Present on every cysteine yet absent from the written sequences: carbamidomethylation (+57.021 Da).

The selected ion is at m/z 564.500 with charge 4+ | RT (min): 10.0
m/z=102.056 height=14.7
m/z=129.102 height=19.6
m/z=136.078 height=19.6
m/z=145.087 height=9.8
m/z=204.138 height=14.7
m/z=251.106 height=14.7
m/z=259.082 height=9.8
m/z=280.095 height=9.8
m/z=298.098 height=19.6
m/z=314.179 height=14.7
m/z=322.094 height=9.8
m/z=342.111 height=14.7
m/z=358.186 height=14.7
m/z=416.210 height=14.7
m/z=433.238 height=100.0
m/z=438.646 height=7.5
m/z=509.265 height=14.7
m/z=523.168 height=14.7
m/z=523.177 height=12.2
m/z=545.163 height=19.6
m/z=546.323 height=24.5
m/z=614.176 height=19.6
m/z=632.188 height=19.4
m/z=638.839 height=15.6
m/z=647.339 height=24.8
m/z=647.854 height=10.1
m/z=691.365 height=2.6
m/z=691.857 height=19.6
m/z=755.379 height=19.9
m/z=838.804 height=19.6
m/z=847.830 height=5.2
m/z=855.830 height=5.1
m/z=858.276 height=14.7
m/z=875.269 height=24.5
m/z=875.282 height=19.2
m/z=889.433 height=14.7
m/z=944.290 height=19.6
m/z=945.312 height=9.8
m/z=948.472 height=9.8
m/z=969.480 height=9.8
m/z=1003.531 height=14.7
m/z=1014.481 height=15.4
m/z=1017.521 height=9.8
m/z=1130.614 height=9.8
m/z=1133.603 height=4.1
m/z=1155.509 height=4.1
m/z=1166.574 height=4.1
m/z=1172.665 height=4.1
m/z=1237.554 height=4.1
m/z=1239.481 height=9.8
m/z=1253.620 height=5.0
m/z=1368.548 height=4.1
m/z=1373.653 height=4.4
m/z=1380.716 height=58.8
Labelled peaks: 102.056 E immonium, 129.102 y1-H2O, 136.078 Y immonium, 204.138 y2, 298.098 b2, 314.179 y3-H2O, 416.210 y4-NH3, 433.238 y4, 509.265 y9++, 545.163 b4, 546.323 y5, 614.176 b5-H2O, 632.188 b5, 638.839 y11-NH3++, 647.339 y11++, 755.379 y13++, 875.282 b7, 889.433 y8, 944.290 b8-H2O, 1017.521 y9, 1130.614 y10, 1380.716 y12
Possible identities:
1. CHSCSNESYLKDNNITQGK - 0.99
PTMs: only the fixed ones
Formula: C90H143N29O35S2
Intensity explained: 61%
Bonds covered: 12 of 18
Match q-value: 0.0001
Neutral mass: 2253.971 Da

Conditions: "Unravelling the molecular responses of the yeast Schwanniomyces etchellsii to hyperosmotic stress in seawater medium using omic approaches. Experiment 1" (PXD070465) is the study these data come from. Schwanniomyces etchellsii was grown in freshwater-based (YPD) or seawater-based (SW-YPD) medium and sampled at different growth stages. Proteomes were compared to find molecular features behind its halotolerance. Conditions of this sample: organism: Schwanniomyces etchellsii; strain: CECT 11406; material: yeast cells. The protease here was trypsin. The spectra were recorded on TripleTOF 6600+.